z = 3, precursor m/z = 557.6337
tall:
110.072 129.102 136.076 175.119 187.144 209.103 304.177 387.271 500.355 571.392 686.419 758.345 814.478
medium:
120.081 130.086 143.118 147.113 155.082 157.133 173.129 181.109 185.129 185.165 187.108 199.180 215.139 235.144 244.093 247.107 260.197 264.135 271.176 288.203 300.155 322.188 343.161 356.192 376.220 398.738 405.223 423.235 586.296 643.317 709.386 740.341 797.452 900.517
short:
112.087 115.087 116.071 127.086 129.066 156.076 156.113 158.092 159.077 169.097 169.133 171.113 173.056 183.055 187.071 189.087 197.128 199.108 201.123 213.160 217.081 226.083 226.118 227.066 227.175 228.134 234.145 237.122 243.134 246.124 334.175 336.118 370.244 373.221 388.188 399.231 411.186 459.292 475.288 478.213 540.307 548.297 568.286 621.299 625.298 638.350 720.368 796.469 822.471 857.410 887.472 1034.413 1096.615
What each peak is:
Imm-Y: 136.076
b7+: 758.345
y6+: 686.419
y1+: 175.119
LT-CO internal: 187.144
y5+: 571.392
b2+: 209.103
Imm-H: 110.072
y7+: 814.478
y4+: 500.355
b3-H2O+: 304.177
y3+: 387.271
y7-NH3+: 797.452
b4-H2O+: 405.223
b4+: 423.235
y2+: 288.203
b3+: 322.188
LT internal: 215.139
b7-H2O+: 740.341
b5+: 586.296
y2-NH3+: 271.176
QD internal: 244.093
DAL internal: 300.155
y7-H2O++: 398.738
a2+: 181.109
DVQ internal: 343.161
b6+: 643.317
LV-CO internal: 185.165
AL internal: 185.129
AL-CO internal: 157.133
LV internal: 213.160
YGD internal: 336.118
GD internal: 173.056
y7-NH3++: 399.231
VQ internal: 228.134
b5-H2O+: 568.286
DA internal: 187.071
y1-NH3+: 158.092
LT-H2O internal: 197.128
b8+: 857.410
DA-CO internal: 159.077
y3-NH3+: 370.244
Imm-R-NH3: 112.087
y7-H2O+: 796.469
Shortlist:
1. HALTYGDVQDALVLR [very strong]
Theoretical neutral mass: 1669.8788 Da; Precursor error: +0.3 ppm; Intensity explained: 68%; Bonds covered: 13 of 14; Neutral mass: 1669.879 Da

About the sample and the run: Species in the dataset: Spodoptera frugiperda and Trichoplusia ni. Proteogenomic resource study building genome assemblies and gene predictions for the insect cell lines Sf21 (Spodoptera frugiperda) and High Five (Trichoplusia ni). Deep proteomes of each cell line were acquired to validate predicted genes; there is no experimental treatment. Experimental condition: strain: Sf21; material: cells; extract: tryptic peptides, high pH reversed-phase prefractionated; method: MaxQuant Andromeda peak list, HCD FTMS. The protease used was trypsin. Fragment m/z values are singly charged equivalents where a charge could be assigned, and as recorded otherwise.